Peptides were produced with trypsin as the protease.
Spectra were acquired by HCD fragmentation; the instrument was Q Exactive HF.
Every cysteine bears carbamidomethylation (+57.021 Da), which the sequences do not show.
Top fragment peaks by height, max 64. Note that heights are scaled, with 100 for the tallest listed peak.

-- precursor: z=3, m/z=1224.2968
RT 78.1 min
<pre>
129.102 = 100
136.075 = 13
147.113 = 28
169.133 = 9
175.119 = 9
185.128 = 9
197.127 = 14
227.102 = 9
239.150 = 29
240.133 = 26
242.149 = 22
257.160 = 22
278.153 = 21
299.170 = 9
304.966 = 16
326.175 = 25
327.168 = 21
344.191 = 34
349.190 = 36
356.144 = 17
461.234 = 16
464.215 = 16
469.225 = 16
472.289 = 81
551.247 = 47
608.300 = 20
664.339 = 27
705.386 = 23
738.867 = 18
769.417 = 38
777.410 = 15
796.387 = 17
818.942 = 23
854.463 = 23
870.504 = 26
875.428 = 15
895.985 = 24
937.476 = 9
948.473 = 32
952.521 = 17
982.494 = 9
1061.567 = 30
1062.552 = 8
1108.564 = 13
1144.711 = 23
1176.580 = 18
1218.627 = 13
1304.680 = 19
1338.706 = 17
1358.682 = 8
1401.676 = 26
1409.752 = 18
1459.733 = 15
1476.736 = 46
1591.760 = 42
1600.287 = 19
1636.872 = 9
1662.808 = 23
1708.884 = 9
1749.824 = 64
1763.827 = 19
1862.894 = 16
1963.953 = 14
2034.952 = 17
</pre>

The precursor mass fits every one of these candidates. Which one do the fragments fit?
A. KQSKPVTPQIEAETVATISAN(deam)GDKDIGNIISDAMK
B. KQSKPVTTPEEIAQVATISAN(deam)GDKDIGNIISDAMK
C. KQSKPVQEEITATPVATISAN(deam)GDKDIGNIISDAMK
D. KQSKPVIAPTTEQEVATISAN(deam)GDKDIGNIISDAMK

KQSKPVTTPEEIAQVATISAN(deam)GDKDIGNIISDAMK, choice B. Matched fragment ions of the b and y series: 29 for A, 33 for B, 29 for C and 29 for D.

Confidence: 99%
Fragment ions:
y1 147.113
y2 278.153
y3 349.190
y4 464.215
y5 551.247
y6 664.339
y7 777.410
y9 948.473
y10 1061.567
y11 1176.580
y12 1304.680
y14 1476.736
y14++ 738.867
y15 1591.760
y15++ 796.387
y16 1662.808
y17 1749.824
y17++ 875.428
y18 1862.894
y19 1963.953
y19++ 982.494
y31++ 1600.287
b2 257.160
b3 344.191
b4 472.289
b8 870.504
b12 1338.706
b13 1409.752
b13++ 705.386
b14++ 769.417
b15 1636.872
b15++ 818.942
b16++ 854.463
y1-H2O 129.102
y13-H2O 1401.676
y14-NH3 1459.733
b2-H2O 239.150
b2-NH3 240.133
b3-NH3 327.168
b17-H2O++ 895.985
b18-H2O++ 952.521
parent-NH3+++ 1218.627
PV-CO internal 169.133
IA internal 185.128
PV internal 197.127
PE internal 227.102
AQV internal 299.170
PEE internal 356.144
PEEI internal 469.225